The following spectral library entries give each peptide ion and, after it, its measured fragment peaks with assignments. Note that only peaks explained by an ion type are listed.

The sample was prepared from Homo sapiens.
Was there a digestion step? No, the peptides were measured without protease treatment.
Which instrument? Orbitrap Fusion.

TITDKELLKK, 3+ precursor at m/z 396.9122
```
129.102;90 [y1-18]
130.087;20 [y1-17]
147.113;18 [y1]
187.144;100 [a2]
189.087;5 [internal-TD-28]
215.140;10 [b2]
217.082;4 [internal-TD]
242.186;6 [internal-LK]
243.134;6 [internal-EL]
257.197;5 [y2-18]
275.208;13 [y2]
327.167;5 [internal-TDK-18]
345.179;4 [internal-TDK]
388.293;6 [y3]
474.220;17 [internal-TDKE]
484.315;7 [internal-KELL]
501.378;10 [y4]
559.314;4 [b5]
612.409;10 [y5-18]
630.420;16 [y5]
758.513;11 [y6]
873.540;5 [y7]
```
Match confidence: firm, 99%

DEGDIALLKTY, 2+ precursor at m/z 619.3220
```
136.076;22 [imm(Y)]
182.081;27 [y1]
185.128;31 [internal-IA]
217.082;100 [a2]
242.187;51 [internal-LK]
245.077;84 [b2]
283.129;25 [y2]
286.140;21 [internal-GDI]
298.213;30 [internal-IAL]
300.156;12 [internal-DIA]
302.099;33 [b3]
343.233;10 [internal-LKT]
357.177;31 [internal-GDIA]
393.213;9 [y3-18]
399.115;12 [b4-18]
411.224;70 [y3]
417.125;57 [b4]
524.306;14 [y4]
583.239;11 [b6-18]
601.248;11 [b6]
708.433;16 [y6]
```
Match confidence: firm, 99%